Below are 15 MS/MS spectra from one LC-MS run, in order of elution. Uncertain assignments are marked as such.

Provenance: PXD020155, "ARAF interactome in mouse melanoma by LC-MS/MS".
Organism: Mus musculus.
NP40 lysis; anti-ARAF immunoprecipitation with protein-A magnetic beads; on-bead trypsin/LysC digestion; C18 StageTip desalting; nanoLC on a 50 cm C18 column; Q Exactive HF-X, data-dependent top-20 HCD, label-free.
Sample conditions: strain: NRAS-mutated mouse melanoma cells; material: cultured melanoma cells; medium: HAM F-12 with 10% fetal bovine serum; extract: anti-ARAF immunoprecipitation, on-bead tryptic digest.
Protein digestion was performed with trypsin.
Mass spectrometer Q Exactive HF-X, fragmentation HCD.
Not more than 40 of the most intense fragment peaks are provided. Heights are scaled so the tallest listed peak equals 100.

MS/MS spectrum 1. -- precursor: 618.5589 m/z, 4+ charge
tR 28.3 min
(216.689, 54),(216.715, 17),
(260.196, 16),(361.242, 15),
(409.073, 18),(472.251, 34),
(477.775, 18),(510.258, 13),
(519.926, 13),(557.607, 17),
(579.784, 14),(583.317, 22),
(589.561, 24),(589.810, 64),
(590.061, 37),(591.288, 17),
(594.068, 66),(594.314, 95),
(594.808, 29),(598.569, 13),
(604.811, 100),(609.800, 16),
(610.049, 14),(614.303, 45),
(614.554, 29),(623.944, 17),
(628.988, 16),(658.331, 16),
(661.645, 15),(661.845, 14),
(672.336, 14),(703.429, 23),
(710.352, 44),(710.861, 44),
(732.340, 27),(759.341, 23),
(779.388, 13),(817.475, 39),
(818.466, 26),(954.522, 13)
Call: LRSDSHSRSLS(ph)PNHNTLQTLK
Estimated confidence: about even, 45%
Not ruled out: LRSDS(ph)HSRSLSPNHNTLQTLK (less likely, 15%); LRSDSHSRS(ph)LSPNHNTLQTLK (less likely, 15%); LRSDSHS(ph)RSLSPNHNTLQTLK (less likely, 10%)
The site of the modification is ambiguous.
Neutral mass: 2470.206 Da
Fragment ions (first sequence): y2 at 260.196, y3 at 361.242, b4 at 472.251, y8 2+ at 477.775, y10 2+ at 583.317, prec-H3PO4 4+ at 594.068, prec-H3PO4 4+ isotope at 594.314, b11-H3PO4 2+ at 604.811, prec-NH3 4+ at 614.303, prec-NH3 4+ isotope at 614.554, b16 3+ at 623.944, b17 3+ at 661.645, y6 at 703.429, b13-H3PO4 2+ at 710.352, b13 2+ at 759.341, y7 at 817.475, y8 at 954.522

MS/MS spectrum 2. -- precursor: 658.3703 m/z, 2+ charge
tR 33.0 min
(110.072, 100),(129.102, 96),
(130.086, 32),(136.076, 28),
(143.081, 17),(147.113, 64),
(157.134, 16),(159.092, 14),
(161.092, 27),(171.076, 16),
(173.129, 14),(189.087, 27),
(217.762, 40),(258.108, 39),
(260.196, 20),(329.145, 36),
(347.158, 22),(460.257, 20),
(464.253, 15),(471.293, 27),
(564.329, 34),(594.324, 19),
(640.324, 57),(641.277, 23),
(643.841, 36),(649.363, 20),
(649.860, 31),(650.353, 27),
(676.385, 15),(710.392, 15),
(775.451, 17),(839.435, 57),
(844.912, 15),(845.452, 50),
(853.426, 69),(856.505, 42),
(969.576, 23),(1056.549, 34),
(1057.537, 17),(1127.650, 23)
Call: STSAITRQPNIK
Estimated confidence: almost certain, 99%
Monoisotopic mass: 1314.7256 Da
Mass error: +0.4 ppm
Share of listed intensity explained: 51%
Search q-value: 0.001
Neutral mass: 1314.726 Da
Cleavage: one end was not made by the enzyme
Fragment ions: y1-H2O at 129.102, y1-NH3 at 130.086, y1 at 147.113, a2 at 161.092, b2-H2O at 171.076, b2 at 189.087, b3-H2O at 258.108, y2 at 260.196, b4-H2O at 329.145, b4 at 347.158, y4 at 471.293, y10 2+ at 564.329, prec-H2O 2+ at 649.363, prec-NH3 2+ at 649.860, b8 at 845.452, y7 at 856.505, y8 at 969.576, b10 at 1056.549, y10 at 1127.650

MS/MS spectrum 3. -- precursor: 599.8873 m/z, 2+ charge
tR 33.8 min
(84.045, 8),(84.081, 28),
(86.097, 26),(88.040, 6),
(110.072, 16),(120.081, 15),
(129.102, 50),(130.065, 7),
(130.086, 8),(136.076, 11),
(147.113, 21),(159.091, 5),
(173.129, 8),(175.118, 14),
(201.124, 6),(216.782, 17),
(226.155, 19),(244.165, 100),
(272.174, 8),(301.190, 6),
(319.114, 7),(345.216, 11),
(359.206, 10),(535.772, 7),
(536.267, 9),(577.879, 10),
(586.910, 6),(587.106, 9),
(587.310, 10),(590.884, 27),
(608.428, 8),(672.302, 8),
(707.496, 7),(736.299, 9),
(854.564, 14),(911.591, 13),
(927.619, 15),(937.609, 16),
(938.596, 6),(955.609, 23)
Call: RKPLIVFTPK
Estimated confidence: almost certain, 99%
Monoisotopic mass: 1197.7598 Da
Mass error: +0.2 ppm
Share of listed intensity explained: 65%
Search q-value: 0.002
Neutral mass: 1197.760 Da
Cleavage: one end was not made by the enzyme
Fragment ions: imm K-NH3 at 84.081, imm L/I at 86.097, imm F at 120.081, y1-H2O at 129.102, y1-NH3 at 130.086, y1 at 147.113, y2-H2O at 226.155, y2 at 244.165, y3 at 345.216, prec-H2O 2+ at 590.884, b5 at 608.428, b6 at 707.496, b7 at 854.564, a8 at 927.619, b8-H2O at 937.609, b8-NH3 at 938.596, b8 at 955.609

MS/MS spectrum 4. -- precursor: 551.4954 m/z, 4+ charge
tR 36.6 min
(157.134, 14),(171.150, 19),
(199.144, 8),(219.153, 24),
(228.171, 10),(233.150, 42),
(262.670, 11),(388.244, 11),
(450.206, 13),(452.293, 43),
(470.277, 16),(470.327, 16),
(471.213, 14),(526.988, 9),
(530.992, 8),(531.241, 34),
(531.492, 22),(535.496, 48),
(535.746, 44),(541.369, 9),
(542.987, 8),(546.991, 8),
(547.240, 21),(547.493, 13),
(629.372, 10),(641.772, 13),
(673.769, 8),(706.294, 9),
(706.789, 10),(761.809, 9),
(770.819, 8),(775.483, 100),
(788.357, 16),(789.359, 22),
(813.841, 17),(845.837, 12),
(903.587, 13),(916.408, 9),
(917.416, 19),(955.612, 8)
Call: no reliable match
Neutral mass: 2201.952 Da

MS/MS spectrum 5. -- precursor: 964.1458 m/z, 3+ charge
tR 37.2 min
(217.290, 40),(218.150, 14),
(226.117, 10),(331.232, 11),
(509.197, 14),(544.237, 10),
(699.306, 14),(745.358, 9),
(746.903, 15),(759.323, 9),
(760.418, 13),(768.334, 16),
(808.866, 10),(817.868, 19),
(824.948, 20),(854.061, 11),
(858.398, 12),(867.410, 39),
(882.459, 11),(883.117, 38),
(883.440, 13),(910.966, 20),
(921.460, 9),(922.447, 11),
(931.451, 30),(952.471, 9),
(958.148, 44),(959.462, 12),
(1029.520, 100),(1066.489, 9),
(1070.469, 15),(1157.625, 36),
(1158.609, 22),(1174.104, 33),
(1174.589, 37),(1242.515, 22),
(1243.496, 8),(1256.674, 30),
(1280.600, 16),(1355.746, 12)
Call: EDGNKPGKEDGN(deam)GVHVVKPGDTVNDIAK
Estimated confidence: highly likely, 90%
Monoisotopic mass: 2889.4104 Da
Mass error: +1.8 ppm
Share of listed intensity explained: 69%
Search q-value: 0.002
Neutral mass: 2889.416 Da
Fragment ions: y2 at 218.150, y3 at 331.232, b5 at 544.237, y14 2+ at 746.903, b15-H2O 2+ at 759.323, y7 at 760.418, b15 2+ at 768.334, b16-H2O 2+ at 808.866, b16 2+ at 817.868, y16 2+ at 824.948, b17-H2O 2+ at 858.398, b17 2+ at 867.410, y17 2+ at 882.459, y18 2+ at 910.966, b18-H2O 2+ at 922.447, b18 2+ at 931.451, prec-H2O 3+ at 958.148, y10 at 1029.520, b10 at 1070.469, y11 at 1157.625, y23 2+ at 1174.104, b12 at 1242.515, y12 at 1256.674, b25 2+ at 1280.600, y13 at 1355.746

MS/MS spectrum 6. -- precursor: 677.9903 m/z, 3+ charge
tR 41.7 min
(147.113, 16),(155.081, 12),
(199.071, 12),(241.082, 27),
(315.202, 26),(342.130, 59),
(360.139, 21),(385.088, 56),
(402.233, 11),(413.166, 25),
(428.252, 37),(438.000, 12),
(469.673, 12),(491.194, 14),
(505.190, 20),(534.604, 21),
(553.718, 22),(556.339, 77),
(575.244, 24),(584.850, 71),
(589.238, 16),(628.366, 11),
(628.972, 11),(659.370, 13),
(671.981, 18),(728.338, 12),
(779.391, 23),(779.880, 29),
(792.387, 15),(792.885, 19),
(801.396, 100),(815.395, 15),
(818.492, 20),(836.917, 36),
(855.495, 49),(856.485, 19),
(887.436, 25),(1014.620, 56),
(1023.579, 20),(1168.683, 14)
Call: S(ph)ETAPAETAAPAPVEKSPAK
Estimated confidence: more likely than not, 75%
Not ruled out: SET(ph)APAETAAPAPVEKSPAK (less likely, 5%)
The site of the modification is ambiguous.
Neutral mass: 2030.949 Da
Fragment ions (first sequence): y1 at 147.113, b2-H3PO4 at 199.071, y3 at 315.202, y4 at 402.233, y8 2+ at 428.252, y6 at 659.370, prec-H2O 3+ at 671.981, y8 at 855.495, y10 at 1023.579

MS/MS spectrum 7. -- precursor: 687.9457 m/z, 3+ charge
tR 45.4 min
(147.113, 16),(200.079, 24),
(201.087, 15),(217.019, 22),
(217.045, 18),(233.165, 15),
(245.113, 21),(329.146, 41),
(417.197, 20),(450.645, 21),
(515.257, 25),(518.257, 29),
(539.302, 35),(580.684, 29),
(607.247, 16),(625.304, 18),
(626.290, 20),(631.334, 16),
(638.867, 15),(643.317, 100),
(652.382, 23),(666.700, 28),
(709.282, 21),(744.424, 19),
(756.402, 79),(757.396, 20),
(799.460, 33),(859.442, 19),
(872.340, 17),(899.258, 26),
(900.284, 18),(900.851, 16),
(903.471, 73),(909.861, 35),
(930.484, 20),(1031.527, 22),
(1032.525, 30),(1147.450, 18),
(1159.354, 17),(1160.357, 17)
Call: KPM(ox)SQEEMEFIQRGGPE + an iron(III) ion in place of three protons (+52.911 Da) (site open)
Estimated confidence: less likely, 20%
Not ruled out: KPMSQEEM(ox)EFIQRGGPE with an iron(III) ion in place of three protons (+52.911 Da) (unlocalised) (less likely, 15%)
The site of the modification is ambiguous.
Neutral mass: 2060.815 Da
Fragment ions (first sequence): y2 at 245.113, y5 at 515.257, y6-H2O at 625.304, y6-NH3 at 626.290, y6 at 643.317, y7 at 756.402, b14-NH3 2+ at 872.340, b15-NH3 2+ at 900.851, y8 at 903.471, b9 at 1159.354, b9 isotope at 1160.357

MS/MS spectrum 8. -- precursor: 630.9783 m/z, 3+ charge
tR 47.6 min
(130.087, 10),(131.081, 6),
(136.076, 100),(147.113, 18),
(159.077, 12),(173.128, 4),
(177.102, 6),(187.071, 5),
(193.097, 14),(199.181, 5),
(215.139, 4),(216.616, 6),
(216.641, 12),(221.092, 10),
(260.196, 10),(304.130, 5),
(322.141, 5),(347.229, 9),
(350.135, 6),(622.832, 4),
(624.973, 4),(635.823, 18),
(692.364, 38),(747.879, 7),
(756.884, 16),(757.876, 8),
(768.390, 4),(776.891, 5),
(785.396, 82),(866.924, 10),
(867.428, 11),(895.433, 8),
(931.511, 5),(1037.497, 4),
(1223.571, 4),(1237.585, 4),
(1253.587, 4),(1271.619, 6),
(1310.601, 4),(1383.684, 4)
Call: TGYGEIN(-nh3)GNAGEREISLK
Estimated confidence: less likely, 35%
Not ruled out: TGYGEINGN(-nh3)AGEREISLK (less likely, 35%)
The site of the modification is ambiguous.
Neutral mass: 1889.913 Da
Fragment ions (first sequence): y1-NH3 at 130.087, a2 at 131.081, imm Y at 136.076, y1 at 147.113, b2 at 159.077, int(GE) at 187.071, int(GY-CO) at 193.097, int(GY) at 221.092, y2 at 260.196, b3-H2O at 304.130, b3 at 322.141, y3 at 347.229, int(YGE) at 350.135, prec-H2O 3+ at 624.973, y12 2+ at 635.823, y13 2+ at 692.364, y14-H2O 2+ at 747.879, y14 2+ at 756.884, y15-NH3 2+ at 776.891, y15 2+ at 785.396, y16 2+ at 866.924, y16 2+ isotope at 867.428, y17 2+ at 895.433, y8 at 931.511

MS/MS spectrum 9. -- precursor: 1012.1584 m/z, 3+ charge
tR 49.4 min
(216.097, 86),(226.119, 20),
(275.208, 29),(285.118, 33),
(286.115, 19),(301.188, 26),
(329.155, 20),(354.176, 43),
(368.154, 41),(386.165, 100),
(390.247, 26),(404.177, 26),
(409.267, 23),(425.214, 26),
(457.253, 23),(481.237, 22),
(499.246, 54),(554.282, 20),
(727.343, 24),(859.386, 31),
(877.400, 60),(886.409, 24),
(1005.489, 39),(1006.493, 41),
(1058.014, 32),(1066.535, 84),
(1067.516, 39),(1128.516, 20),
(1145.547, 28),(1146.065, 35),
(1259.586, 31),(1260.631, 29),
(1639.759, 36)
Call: NTSTINNGTPQQAQSMAATIKPGDDW(diox)KK
Estimated confidence: less likely, 35%
Neutral mass: 3033.453 Da
Fragment ions: b2 at 216.097, int(PQ) at 226.119, y2 at 275.208, b3-H2O at 285.118, int(NNG) at 286.115, int(PQQ) at 354.176, b4-H2O at 386.165, b4 at 404.177, int(PQQA) at 425.214, b5-H2O at 499.246, b7-H2O at 727.343, y7-H2O at 859.386, y7 at 877.400, y8 at 1005.489, prec-NH3 3+ at 1006.493, y19-NH3 2+ at 1058.014, y19 2+ at 1066.535, b11 at 1128.516, y21 2+ at 1145.547, y23 2+ at 1259.586

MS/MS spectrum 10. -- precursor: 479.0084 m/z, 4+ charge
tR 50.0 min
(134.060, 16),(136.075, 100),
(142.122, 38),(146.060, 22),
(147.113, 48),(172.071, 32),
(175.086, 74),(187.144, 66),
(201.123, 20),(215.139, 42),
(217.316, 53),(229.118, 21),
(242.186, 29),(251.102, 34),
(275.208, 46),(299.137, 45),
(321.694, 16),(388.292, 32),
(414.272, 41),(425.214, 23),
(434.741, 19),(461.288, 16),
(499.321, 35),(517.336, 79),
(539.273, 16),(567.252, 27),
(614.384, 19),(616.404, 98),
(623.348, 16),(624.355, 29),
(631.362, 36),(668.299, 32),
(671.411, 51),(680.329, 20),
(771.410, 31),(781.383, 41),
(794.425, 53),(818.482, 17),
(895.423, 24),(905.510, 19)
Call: LTSVHENLNSW(ox)VELKK
Estimated confidence: highly likely, 90%
Monoisotopic mass: 1912.0054 Da
Mass error: -0.5 ppm
Share of listed intensity explained: 38%
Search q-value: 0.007
Neutral mass: 1912.004 Da
Fragment ions: y1 at 147.113, a2 at 187.144, b2 at 215.139, y2 at 275.208, y3 at 388.292, int(TSVH) at 425.214, y4-H2O at 499.321, y4 at 517.336, b10-H2O 2+ at 539.273, y5 at 616.404, b7 at 781.383, y6 at 818.482, y7 at 905.510

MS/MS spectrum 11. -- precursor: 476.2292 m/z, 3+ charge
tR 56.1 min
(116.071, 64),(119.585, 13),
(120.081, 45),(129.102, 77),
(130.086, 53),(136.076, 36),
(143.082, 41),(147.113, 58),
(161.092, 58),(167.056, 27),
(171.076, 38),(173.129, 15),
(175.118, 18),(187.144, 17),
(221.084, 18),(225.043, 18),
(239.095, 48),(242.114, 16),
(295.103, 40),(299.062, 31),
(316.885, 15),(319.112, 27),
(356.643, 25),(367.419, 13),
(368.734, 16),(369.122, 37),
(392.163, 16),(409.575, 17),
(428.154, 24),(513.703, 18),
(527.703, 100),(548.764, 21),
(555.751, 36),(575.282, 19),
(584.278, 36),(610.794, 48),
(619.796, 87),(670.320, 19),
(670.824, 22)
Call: STAALEEDAQILK with a calcium ion in place of two protons (+37.947 Da) (unlocalised)
Estimated confidence: highly likely, 90%
Neutral mass: 1425.666 Da
Fragment ions: y1-H2O at 129.102, y1-NH3 at 130.086, y1 at 147.113, a2 at 161.092, b2-H2O at 171.076, y3 2+ at 187.144, b3-H2O at 242.114, y9 2+ at 548.764, y10-H2O 2+ at 575.282, y10 2+ at 584.278, y11-H2O 2+ at 610.794, y11 2+ at 619.796, y12 2+ at 670.320, y12 2+ isotope at 670.824

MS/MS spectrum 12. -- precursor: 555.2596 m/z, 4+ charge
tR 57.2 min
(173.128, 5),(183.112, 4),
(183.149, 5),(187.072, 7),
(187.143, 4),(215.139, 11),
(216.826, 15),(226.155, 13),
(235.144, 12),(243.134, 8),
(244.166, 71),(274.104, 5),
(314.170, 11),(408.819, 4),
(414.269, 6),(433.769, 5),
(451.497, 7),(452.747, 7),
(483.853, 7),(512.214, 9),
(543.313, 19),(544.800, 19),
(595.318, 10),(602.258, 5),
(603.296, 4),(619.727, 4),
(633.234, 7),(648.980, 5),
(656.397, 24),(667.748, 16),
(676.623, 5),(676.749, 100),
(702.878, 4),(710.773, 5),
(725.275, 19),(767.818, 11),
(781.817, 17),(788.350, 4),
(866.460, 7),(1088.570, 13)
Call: SGEAKEGEEAGPGDPLLEAVPK and a calcium ion in place of two protons (+37.947 Da), position not fixed by the fragments
Estimated confidence: about even, 40%
Neutral mass: 2217.009 Da
Fragment ions: int(GE) at 187.072, int(LE-CO) at 215.139, y2-H2O at 226.155, int(LE) at 243.134, y2 at 244.166, b3 at 274.104, int(LEA) at 314.170, y4 at 414.269, y8 2+ at 433.769, y5 at 543.313, y19 3+ at 648.980, y6 at 656.397, b14-H2O 2+ at 667.748, b14 2+ at 676.749, b15 2+ at 725.275, b16 2+ at 781.817

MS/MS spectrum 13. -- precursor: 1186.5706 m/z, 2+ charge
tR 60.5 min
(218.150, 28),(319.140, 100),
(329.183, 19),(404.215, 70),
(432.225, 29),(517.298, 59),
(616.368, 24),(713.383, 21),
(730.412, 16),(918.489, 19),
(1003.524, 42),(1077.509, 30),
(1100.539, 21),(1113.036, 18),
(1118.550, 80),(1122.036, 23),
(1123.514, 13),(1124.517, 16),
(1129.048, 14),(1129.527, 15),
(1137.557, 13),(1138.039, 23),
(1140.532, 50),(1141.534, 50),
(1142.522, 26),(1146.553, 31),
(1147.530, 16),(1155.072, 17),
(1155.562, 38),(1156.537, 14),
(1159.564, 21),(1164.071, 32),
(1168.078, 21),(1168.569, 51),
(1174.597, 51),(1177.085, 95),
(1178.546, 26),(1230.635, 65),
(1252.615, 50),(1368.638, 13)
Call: NGFIQSLKDDPSQSTNVLGEAK with an aluminium ion in place of three protons (+23.958 Da) (unlocalised)
Estimated confidence: about even, 40%
Neutral mass: 2371.127 Da
Fragment ions: y2 at 218.150, b3 at 319.140, y3-H2O at 329.183, y4 at 404.215, b4 at 432.225, y5 at 517.298, y6 at 616.368, y7-NH3 at 713.383, y7 at 730.412, y9 at 918.489, y12 at 1230.635

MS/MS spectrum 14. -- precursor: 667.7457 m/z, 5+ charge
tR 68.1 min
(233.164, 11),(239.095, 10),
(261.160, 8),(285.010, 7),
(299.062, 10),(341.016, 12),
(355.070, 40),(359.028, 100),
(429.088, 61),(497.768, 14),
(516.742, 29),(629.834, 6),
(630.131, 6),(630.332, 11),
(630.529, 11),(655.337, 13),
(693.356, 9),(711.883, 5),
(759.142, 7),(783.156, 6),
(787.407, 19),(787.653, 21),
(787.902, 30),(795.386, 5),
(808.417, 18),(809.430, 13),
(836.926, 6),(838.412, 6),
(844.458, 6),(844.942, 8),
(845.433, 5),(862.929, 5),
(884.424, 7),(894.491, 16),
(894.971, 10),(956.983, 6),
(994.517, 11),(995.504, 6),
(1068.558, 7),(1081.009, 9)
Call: TSPQVLGHILKPGTTESGALSLDPSHIGDLQK plus a calcium ion in place of two protons (+37.947 Da), site not determined
Estimated confidence: about even, 40%
Neutral mass: 3333.692 Da
Fragment ions: y9 2+ at 497.768, y30 5+ at 630.131, y30 5+ isotope at 630.332, y30 5+ 2nd isotope at 630.529, y12 2+ at 655.337, y13 2+ at 711.883, b17-NH3 2+ at 884.424, b19 2+ at 956.983, y9 at 994.517, y21 2+ at 1081.009

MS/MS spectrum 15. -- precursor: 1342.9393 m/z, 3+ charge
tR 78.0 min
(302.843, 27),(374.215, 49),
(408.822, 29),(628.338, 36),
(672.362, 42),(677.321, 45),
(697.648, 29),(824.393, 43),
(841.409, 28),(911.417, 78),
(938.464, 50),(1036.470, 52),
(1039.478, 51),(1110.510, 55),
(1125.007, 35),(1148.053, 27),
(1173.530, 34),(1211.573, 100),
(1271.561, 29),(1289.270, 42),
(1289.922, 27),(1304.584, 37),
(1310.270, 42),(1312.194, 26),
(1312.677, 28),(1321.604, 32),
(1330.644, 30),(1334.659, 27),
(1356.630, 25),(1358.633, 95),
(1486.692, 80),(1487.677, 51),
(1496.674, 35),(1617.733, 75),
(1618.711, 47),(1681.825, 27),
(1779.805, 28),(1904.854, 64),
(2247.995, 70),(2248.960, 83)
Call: IRSTST(ph)PNVHM(ox)VSTTAPMDSSLMQFTAQSFSTDAAGR
Estimated confidence: less likely, 35%
Not ruled out: IRSTS(ph)TPNVHM(ox)VSTTAPMDSSLMQFTAQSFSTDAAGR (less likely, 25%); IRS(ph)TSTPNVHM(ox)VSTTAPMDSSLMQFTAQSFSTDAAGR (less likely, 20%); IRST(ph)STPNVHM(ox)VSTTAPMDSSLMQFTAQSFSTDAAGR (less likely, 5%)
The site of the modification is ambiguous.
Neutral mass: 4025.796 Da
Fragment ions (first sequence): y4 at 374.215, b6-H3PO4 at 628.338, y7 at 677.321, y8 at 824.393, b16-H3PO4 2+ at 841.409, y9 at 911.417, b9 at 1036.470, y10 at 1039.478, y11 at 1110.510, b10 at 1173.530, y12 at 1211.573, y25 2+ at 1304.584, prec-H3PO4 3+ at 1310.270, prec-CH4SO 3+ at 1321.604, y13 at 1358.633, y14 at 1486.692, y15 at 1617.733, b16-H3PO4 at 1681.825, b16 at 1779.805, y18 at 1904.854, y21 at 2247.995